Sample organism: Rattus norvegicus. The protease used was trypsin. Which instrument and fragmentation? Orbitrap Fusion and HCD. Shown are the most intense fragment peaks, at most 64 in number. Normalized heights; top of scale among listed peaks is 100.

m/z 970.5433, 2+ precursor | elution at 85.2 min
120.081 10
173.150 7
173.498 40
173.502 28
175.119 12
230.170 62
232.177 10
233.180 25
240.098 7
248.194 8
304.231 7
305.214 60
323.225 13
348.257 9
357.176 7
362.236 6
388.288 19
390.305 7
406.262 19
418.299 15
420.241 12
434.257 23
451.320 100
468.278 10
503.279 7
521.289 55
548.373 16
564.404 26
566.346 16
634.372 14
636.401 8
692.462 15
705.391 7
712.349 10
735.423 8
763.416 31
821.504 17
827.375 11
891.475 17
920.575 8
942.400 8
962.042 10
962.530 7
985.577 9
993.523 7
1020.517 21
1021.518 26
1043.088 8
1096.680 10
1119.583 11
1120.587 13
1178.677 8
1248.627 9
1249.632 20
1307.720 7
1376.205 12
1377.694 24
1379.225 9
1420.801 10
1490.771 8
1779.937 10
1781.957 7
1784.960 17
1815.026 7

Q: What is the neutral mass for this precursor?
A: That works out to 1939.072 Da: (m/z − 1.00728) × 2.

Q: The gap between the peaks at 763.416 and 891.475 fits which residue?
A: The gap amounts to 128.059; the matching residue is glutamine (Q) at residue mass 128.059.

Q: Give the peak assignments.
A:
451.32 y1
564.40 y2
692.46 y3
821.50 y4
920.58 y5
406.26 b1
521.29 b2
634.37 b3
763.42 b4
891.48 b5
1020.52 b6
1119.58 b7
1248.63 b8
503.28 b2-H2O
735.42 a4
357.18 internal QEV
305.21 tag ion
1021.52 b6 iso1
1120.59 b7 iso1

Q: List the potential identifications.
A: (tmtpro)-TDLEQEVEQLK(tmtpro) (firm)

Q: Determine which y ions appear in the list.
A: y1, y2, y3, y4 and y5.

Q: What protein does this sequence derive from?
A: Optineurin (Optn, Q8R5M4), residues 134 to 144 (shared; other genes: 1).

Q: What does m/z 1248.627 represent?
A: That peak, m/z 1248.627, is b8: the first 8 residues (TDLEQEVE), charge 1+.